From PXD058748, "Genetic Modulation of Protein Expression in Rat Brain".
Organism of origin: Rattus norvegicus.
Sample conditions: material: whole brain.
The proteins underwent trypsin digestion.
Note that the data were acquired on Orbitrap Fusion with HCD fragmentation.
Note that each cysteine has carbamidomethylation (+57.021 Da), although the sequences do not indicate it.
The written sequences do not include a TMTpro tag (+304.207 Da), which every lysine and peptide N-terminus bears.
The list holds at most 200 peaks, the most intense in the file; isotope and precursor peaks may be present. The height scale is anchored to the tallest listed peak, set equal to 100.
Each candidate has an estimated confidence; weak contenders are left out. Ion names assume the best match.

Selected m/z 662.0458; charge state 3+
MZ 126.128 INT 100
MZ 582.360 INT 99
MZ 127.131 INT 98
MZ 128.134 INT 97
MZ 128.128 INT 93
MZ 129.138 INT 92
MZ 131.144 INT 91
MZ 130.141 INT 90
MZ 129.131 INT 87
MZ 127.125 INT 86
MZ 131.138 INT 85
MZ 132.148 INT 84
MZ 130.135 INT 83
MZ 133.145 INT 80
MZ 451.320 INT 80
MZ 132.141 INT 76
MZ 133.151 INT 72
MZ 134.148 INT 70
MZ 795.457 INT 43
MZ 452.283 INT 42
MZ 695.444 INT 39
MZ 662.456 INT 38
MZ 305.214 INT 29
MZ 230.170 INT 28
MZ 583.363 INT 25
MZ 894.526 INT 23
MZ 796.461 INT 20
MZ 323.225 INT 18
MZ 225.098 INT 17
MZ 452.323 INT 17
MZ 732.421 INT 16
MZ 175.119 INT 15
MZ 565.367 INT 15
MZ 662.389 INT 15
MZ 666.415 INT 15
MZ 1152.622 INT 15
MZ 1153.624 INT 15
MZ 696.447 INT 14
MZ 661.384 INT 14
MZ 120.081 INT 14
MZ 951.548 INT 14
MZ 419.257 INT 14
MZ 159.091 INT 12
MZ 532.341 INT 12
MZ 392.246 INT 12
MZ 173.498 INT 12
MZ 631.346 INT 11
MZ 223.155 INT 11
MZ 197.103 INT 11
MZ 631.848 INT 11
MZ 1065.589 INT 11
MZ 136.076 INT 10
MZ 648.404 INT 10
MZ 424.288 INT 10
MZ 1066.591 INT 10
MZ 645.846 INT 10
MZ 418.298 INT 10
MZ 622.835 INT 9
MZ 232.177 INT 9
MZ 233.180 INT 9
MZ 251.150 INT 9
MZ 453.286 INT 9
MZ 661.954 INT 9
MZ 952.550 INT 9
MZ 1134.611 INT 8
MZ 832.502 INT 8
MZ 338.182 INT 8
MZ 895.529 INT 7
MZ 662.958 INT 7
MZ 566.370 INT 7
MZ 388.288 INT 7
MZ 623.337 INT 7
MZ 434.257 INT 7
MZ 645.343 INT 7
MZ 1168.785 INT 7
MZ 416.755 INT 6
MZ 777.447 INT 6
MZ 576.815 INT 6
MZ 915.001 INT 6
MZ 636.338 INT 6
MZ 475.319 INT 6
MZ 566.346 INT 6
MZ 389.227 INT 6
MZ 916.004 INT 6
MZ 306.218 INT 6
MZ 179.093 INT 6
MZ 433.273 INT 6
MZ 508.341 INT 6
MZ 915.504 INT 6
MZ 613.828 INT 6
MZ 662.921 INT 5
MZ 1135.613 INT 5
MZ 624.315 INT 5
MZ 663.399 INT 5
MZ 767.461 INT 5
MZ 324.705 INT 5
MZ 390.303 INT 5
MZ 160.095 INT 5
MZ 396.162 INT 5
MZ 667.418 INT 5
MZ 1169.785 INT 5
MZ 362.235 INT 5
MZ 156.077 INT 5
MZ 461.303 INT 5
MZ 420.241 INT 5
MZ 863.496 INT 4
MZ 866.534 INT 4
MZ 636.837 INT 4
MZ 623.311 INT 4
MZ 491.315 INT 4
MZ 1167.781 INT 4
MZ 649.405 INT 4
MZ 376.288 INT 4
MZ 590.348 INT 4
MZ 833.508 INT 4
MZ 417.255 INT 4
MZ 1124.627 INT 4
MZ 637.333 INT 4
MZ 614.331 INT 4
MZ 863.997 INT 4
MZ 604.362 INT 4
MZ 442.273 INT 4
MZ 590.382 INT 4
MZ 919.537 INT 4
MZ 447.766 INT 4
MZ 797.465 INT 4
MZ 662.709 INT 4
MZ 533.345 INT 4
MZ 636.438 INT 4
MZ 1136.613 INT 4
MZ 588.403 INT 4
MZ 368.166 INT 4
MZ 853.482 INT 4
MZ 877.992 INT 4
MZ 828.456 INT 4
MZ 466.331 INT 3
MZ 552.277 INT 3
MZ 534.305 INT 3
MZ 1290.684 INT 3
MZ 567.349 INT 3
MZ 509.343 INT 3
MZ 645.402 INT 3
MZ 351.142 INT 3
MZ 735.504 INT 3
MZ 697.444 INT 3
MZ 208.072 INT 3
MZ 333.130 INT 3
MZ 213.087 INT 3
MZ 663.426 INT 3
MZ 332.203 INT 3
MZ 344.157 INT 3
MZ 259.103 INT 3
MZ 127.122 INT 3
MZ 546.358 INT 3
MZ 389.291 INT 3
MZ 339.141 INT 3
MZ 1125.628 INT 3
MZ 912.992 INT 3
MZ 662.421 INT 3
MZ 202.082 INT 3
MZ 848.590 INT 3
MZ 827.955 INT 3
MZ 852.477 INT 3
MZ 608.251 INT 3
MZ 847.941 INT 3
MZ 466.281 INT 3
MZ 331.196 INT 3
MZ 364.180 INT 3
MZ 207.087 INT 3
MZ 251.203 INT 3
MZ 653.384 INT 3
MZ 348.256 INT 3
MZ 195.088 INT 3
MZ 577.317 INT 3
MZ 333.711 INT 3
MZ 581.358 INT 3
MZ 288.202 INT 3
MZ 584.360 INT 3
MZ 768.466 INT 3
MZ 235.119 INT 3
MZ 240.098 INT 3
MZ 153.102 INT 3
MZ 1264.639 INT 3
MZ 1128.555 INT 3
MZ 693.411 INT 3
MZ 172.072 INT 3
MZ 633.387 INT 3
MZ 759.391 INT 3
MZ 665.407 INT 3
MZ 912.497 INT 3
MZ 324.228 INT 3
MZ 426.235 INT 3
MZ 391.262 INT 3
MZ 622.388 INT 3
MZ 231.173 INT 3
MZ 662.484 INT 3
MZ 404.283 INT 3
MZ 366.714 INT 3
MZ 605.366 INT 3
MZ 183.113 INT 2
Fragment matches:
451.320: y1
582.360: y2
695.444: y3
832.502: y4
416.755: y4++
919.537: y5
452.283: b1
565.367: b2
666.415: b3
795.457: b4
894.526: b5
951.548: b6
1065.589: b7
1152.622: b8
645.343: b9++
648.404: b3-H2O
777.447: b4-H2O
1134.611: b8-H2O
636.338: b9-H2O++
424.288: a1
767.461: a4
866.534: a5
1124.627: a8
172.072: int(GN)
197.103: int(SH-CO)
202.082: int(NS)
207.087: int(SH-H2O)
223.155: int(HI-CO)
225.098: int(SH)
251.150: int(HI)
259.103: int(GNS)
338.182: int(SHI)
339.141: int(NSH)
396.162: int(GNSH)
120.081: imm F
305.214: cleaved tag
126.128: reporter
127.122: reporter
127.125: reporter
127.131: reporter
128.128: reporter
128.134: reporter
129.131: reporter
129.138: reporter
130.135: reporter
130.141: reporter
131.138: reporter
131.144: reporter
132.141: reporter
132.148: reporter
133.145: reporter
133.151: reporter
134.148: reporter
306.218: cleaved tag isotope
417.255: y4++ isotope
452.323: y1 isotope
453.286: b1 isotope
566.370: b2 isotope
583.363: y2 isotope
636.837: b9-H2O++ isotope
645.846: b9++ isotope
649.405: b3-H2O isotope
667.418: b3 isotope
696.447: y3 isotope
697.444: y3 2nd isotope
768.466: a4 isotope
796.461: b4 isotope
797.465: b4 2nd isotope
833.508: y4 isotope
895.529: b5 isotope
952.550: b6 isotope
1066.591: b7 isotope
1125.628: a8 isotope
1135.613: b8-H2O isotope
1136.613: b8-H2O 2nd isotope
1153.624: b8 isotope
Proposed peptides:
#1 FLTEVGNSHIMK | 0.99
Modified residues: only the fixed ones
Chemical formula: C77[13C]14H148N18[15N]4O24S
Precursor mass error: +2.4 ppm
Intensity explained: 76%
Cleavages seen: 11 of 11
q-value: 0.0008
Protein match: Dual E2 ubiquitin-conjugating enzyme/E3 ubiquitin-protein ligase BIRC6 (Birc6, A0A0G2JZ53)
Protein's organism: Rattus norvegicus